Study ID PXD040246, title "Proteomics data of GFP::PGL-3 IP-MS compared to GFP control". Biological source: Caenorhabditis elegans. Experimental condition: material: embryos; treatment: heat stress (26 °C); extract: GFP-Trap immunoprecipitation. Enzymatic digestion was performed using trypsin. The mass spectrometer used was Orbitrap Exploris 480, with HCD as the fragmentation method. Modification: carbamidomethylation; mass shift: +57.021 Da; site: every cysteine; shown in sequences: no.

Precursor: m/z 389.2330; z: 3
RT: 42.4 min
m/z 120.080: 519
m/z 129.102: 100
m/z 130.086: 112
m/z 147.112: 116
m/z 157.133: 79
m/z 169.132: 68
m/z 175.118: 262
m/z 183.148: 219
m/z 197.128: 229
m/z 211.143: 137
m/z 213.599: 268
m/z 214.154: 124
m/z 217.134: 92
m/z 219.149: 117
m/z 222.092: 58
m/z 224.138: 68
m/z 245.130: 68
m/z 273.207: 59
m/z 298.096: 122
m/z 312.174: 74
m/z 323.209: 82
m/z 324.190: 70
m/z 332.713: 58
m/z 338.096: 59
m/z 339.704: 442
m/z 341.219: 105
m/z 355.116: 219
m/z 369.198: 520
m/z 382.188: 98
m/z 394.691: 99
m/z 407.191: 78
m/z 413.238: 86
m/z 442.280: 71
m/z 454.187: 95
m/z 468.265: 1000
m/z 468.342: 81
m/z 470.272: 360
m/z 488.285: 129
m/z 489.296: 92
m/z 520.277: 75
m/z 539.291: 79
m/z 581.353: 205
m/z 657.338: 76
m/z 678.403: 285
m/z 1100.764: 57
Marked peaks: y1 = 175.12, y2 = 312.17, y3 = 369.20, y4 = 468.27, y5 = 581.35, y6 = 678.40, y6^2 = 339.70, y7^2 = 413.24, b3 = 341.22, b4 = 488.29, b2-H2O = 224.14, b3-H2O = 323.21, b3-NH3 = 324.19, b4-H2O = 470.27, a2 = 214.15, internal PI-CO = 183.15, internal PI = 211.14, internal FP-CO = 217.13, internal FP = 245.13, imm F = 120.08
Candidate peptides:
1) QLVFPIVGHR [99%]
Modified residues: none
Formula: C55H88N16O12
Theoretical neutral mass: 1164.6768 Da
Bond coverage: 7 of 9
Protein match: Helicase ARIP4 (rad-54.l2, Q18241)
Position in protein: 1197-1206
Organism: Caenorhabditis elegans
Precursor neutral mass: 1164.677 Da
Residues whose order the peaks leave open: Q1-V3